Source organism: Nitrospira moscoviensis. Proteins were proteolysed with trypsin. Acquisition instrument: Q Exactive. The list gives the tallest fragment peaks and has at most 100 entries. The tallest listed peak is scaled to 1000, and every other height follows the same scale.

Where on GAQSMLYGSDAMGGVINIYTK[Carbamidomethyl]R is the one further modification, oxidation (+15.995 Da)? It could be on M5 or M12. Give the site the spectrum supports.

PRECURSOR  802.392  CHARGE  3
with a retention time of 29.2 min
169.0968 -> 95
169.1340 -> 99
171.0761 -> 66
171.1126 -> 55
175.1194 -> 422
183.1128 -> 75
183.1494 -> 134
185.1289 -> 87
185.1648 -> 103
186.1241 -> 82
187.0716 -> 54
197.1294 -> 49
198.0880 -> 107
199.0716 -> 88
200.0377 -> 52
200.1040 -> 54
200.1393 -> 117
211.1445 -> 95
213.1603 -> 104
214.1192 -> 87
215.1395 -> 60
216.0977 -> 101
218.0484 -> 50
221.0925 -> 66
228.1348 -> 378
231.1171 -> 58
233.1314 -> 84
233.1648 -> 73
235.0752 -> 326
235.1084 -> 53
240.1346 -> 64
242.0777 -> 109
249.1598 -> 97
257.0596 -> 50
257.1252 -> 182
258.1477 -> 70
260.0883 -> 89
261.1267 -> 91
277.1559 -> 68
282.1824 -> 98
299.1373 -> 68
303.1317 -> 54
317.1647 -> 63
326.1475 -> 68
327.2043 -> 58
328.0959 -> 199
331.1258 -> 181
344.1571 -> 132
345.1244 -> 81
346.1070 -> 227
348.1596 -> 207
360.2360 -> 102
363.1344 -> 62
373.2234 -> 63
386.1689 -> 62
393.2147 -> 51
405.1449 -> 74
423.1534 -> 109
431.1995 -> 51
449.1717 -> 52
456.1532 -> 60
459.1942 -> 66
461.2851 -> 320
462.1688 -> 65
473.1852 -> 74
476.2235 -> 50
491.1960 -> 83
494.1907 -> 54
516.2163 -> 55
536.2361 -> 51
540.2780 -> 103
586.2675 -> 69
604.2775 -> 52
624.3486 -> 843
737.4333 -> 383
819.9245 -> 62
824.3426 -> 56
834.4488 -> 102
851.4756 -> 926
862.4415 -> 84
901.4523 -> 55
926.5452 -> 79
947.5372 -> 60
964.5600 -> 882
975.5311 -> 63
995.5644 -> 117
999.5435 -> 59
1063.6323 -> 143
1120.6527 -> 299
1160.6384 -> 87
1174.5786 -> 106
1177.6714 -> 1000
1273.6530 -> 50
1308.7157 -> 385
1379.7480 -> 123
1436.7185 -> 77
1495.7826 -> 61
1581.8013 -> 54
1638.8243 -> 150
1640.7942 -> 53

Modification at M5 explains y11 at 1308.7157, y12 at 1379.7480 and y15 at 1638.8243; modification at M12 does not. Localized to M5: GAQSM[Oxidation]LYGSDAMGGVINIYTK[Carbamidomethyl]R.

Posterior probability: 90%
Fragment ions:
* 175.12 = y1
* 185.16 = internal VI-28
* 187.07 = internal DA
* 198.09 = internal QS-18
* 200.10 = internal AQ
* 200.14 = internal IN-28
* 213.16 = internal VI
* 214.12 = internal GGV
* 216.10 = internal QS
* 221.09 = internal YG
* 228.13 = internal IN
* 233.13 = internal M[Oxidation]L-28
* 235.08 = internal SM[Oxidation]
* 242.08 = internal GSD-18
* 249.16 = internal LY-28
* 257.13 = b3
* 260.09 = internal GSD
* 261.13 = internal M[Oxidation]L
* 277.16 = internal LY
* 326.15 = b4-18
* 327.20 = internal VIN
* 331.13 = internal GSDA
* 344.16 = b4
* 345.12 = internal QSM[Oxidation]-18
* 348.16 = internal SM[Oxidation]L
* 360.24 = y2
* 363.13 = internal QSM[Oxidation]
* 405.14 = internal SDAM
* 423.15 = internal YGSD
* 461.29 = y3
* 473.19 = b5-18
* 491.20 = b5
* 540.28 = b6-64
* 586.27 = b6-18
* 604.28 = b6
* 624.35 = y4
* 737.43 = y5
* 819.92 = y15^2
* 834.45 = y6-17
* 851.48 = y6
* 901.45 = y16^2
* 947.54 = y7-17
* 964.56 = y7
* 1063.63 = y8
* 1120.65 = y9
* 1160.64 = y10-17
* 1174.58 = y21^2
* 1177.67 = y10
* 1308.72 = y11
* 1379.75 = y12
* 1581.80 = y14
* 1638.82 = y15